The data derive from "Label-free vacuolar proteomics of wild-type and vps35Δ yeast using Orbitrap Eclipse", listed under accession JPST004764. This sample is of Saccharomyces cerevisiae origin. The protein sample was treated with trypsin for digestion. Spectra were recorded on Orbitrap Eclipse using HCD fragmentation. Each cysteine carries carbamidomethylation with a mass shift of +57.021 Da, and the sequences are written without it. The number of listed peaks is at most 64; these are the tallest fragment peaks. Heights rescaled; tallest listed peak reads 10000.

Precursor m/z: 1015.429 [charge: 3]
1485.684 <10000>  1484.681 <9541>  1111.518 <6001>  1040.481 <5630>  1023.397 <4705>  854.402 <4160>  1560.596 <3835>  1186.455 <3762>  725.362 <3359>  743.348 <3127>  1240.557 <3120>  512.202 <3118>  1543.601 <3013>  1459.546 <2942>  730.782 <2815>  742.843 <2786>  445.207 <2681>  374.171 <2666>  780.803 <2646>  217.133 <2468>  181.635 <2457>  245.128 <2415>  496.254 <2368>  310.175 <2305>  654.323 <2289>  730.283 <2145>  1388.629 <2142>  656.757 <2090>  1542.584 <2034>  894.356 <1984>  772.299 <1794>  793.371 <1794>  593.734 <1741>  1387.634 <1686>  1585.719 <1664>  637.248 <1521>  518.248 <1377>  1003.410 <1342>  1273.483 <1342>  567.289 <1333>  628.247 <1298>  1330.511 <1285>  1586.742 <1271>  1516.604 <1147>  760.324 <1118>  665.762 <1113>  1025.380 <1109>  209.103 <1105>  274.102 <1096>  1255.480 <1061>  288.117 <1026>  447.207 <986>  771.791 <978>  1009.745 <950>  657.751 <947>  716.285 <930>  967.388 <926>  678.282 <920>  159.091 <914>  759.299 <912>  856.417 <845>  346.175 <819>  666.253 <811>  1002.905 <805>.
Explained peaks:
310.18: y2+ +YK
496.25: y3+ +W
567.29: y4+ +A
654.32: y5+ +S
725.36: y6+ +A
854.40: y7+ +E
1040.48: y8+ +W
1111.52: y9+ +A
1240.56: y10+ +E
1387.63: y11+ +F
1484.68: y12+ +P
742.84: y12++
1585.72: y13+ +T
793.37: y13++
209.10: b2+ +AH
447.21: b4+ +TH
518.25: b5+ +A
678.28: b6+ +C
894.36: b8+ +SE
1023.40: b9+ +E
512.20: b9++
1186.46: b10+ +Y
593.73: b10++
1273.48: b11+ +S
637.25: b11++
1330.51: b12+ +G
665.76: b12++
1459.55: b13+ +E
730.28: b13++
1560.60: b14+ +T
780.80: b14++
967.39: b17++ +PFE
1002.91: b18++ +A
1255.48: b11-H2O+
628.25: b11-H2O++
656.76: b12-H2O++
1542.58: b14-H2O+
771.79: b14-H2O++
1009.75: parent-NH3+++
217.13: PF-CO internal
245.13: PF internal
274.10: SGE internal
288.12: GET internal
346.18: TPF internal
374.17: PFE internal
445.21: PFEA internal
760.32: PFEAWE internal
159.09: Imm-W
730.78: b13++ isotope
743.35: y12++ isotope
772.30: b14-H2O++ isotope
1003.41: b18++ isotope
1388.63: y11+ isotope
1485.68: y12+ isotope
Candidate: AHTHACSEEYSGETPFEAWEASAWYK, probability 99%
Calculated mass: 3043.2719 Da
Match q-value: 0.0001
Protein: Inactive metallocarboxypeptidase ECM14 (ECM14, P38836)
Residues: 267-292
Organism: Saccharomyces cerevisiae
Measured neutral mass: 3043.265 Da
Order not fixed by the main ion series: A1-H2, T3-H4, S7-E8, Y25-K26